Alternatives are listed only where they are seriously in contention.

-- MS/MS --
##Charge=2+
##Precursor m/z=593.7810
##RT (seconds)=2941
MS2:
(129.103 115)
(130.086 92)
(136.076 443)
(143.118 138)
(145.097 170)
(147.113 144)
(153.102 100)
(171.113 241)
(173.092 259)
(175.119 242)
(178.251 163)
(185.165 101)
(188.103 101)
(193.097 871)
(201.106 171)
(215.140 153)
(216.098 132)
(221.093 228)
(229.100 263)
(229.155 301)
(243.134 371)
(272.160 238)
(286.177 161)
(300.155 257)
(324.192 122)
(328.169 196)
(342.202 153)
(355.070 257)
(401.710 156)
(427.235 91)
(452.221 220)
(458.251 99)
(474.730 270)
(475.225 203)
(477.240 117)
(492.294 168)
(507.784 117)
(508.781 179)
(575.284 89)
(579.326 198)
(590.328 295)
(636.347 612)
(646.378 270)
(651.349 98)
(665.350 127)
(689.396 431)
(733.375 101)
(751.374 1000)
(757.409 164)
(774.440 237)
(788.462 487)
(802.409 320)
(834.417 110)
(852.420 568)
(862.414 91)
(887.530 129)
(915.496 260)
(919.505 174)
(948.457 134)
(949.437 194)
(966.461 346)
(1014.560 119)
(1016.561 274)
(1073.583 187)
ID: GYNTDGSGFLR (prob. 0.99)
Modifications: none | Formula: C51H75N15O18 | Calculated monoisotopic mass: 1185.5415 Da | Precursor error: +5.0 ppm | Intensity explained: 38% | Bonds covered: 7 of 10 | Observed mass: 1185.547 Da
Ions assigned: immonium Y 136.076; y1+ 175.119; a2+ 193.097; b2+ 221.093; y9-H2O++ 474.730; y9-NH3++ 475.225; y4+ 492.294; y5+ 579.326; y6+ 636.347; y7+ 751.374; y8-H2O+ 834.417; y8+ 852.420; y9-H2O+ 948.457; y9-NH3+ 949.437; y9+ 966.461
Further peaks fit a co-eluting peptide: LGEIQGEVTLK, charge 2, m/z 593.84; its peaks: y1+ 147.113; b2+ 171.113; b3+ 300.155; y6+ 646.378; y7+ 774.440; y9+ 1016.561; y10+ 1073.583

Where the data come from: The analysed material came from Moorella thermoacetica ATCC 39073. Cleaved with trypsin. Fragment spectra were generated by HCD and measured on Orbitrap Fusion Lumos.